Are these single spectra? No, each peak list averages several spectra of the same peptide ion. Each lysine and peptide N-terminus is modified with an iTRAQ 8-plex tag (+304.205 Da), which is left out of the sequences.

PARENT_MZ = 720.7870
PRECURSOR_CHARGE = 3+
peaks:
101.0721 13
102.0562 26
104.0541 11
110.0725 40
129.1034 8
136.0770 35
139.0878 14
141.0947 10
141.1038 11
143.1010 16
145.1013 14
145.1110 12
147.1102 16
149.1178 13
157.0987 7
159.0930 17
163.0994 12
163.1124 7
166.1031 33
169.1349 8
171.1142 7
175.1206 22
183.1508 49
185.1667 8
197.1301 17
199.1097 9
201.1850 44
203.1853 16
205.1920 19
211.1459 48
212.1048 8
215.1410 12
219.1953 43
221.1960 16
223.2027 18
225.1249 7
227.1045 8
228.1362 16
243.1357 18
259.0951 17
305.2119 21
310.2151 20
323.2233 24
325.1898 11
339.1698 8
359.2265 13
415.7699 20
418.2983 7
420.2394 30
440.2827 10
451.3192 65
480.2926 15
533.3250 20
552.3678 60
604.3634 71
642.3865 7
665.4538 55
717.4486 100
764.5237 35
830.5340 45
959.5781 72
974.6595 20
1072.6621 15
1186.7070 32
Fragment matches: y1+ +K = 451.3192, y2+ +T = 552.3678, y3+ +I = 665.4538, y4+ +V = 764.5237, y6+ +PL = 974.6595, b1+ +D = 420.2394, b2+ +L = 533.3250, b3+ +A = 604.3634, b4+ +L = 717.4486, b5+ +I = 830.5340, b6+ +E = 959.5781, b7+ +I = 1072.6621, b8+ +N = 1186.7070, int(PL-CO) = 183.1508, int(IT-H2O) = 197.1301, int(PL) = 211.1459, int(NP) = 212.1048, int(IT) = 215.1410, int(IE-H2O) = 225.1249, int(IN) = 228.1362, int(IE) = 243.1357, int(PLV) = 310.2151, int(INP) = 325.1898, Imm-E = 102.0562, whole tag = 305.2119
Top hit: DLALIEINPLVITK
Chance of being right: 99%
Alternatives: none in contention
Formula: C86[13C]14H174N22[15N]2O27
Calculated monoisotopic mass: 2159.3391 Da
Explained intensity: 58%
Backbone bonds with an ion: 12 of 13
Protein's organism: Escherichia coli
Order taken from the database: P9-L10

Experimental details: The sample comes from Escherichia coli. The fragmentation method was HCD.